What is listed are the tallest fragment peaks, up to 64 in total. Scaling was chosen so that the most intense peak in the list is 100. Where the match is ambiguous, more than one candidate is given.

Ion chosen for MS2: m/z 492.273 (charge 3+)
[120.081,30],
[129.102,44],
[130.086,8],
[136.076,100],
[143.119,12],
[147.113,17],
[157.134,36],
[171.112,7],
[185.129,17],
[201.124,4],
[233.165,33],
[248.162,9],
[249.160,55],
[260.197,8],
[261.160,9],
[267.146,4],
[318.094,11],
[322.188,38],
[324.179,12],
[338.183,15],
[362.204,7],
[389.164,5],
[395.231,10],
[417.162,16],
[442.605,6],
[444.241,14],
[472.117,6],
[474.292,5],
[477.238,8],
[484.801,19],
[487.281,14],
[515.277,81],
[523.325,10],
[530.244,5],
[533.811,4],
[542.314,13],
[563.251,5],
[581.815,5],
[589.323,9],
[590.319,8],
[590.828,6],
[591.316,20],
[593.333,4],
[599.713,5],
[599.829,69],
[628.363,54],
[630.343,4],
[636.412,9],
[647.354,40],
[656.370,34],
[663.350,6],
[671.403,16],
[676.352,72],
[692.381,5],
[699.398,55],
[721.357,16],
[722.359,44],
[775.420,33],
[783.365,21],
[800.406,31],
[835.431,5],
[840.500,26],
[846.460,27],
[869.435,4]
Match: YIDDKGFLKFTK
Confidence: 99%
PTMs: none; Elemental formula: C71H107N15O19; Monoisotopic mass: 1473.7868 Da; Matched intensity: 36%; Bond coverage: 10 of 11; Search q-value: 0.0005; From protein: Endoglucanase (MMP1116, Q6LY75); Location: 72-83; Order taken from the database: G6-F7
Fragment matches:
147.113,y1
248.162,y2
395.231,y3
523.325,y4
636.412,y5
840.500,y7
484.801,y8^2
542.314,y9^2
599.829,y10^2
656.370,y11^2
129.102,y1-18
130.086,y1-17
590.828,y10-18^2
591.316,y10-17^2
249.160,a2
120.081,imm F
136.076,imm Y

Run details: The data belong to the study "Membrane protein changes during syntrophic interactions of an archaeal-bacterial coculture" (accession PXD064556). Species listed for the study: Nitratidesulfovibrio vulgaris str. Hildenborough and Methanococcus maripaludis S2. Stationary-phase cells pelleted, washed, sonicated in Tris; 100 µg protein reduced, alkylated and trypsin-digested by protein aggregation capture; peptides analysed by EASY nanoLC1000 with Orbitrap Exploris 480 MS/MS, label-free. Recorded for this sample: treatment: monoculture; material: whole cells; medium: CCMA medium, anaerobic, 37 °C; time: stationary phase. The peptides result from digestion with trypsin. Peptides were fragmented with HCD and the spectra were recorded on Orbitrap Exploris 480.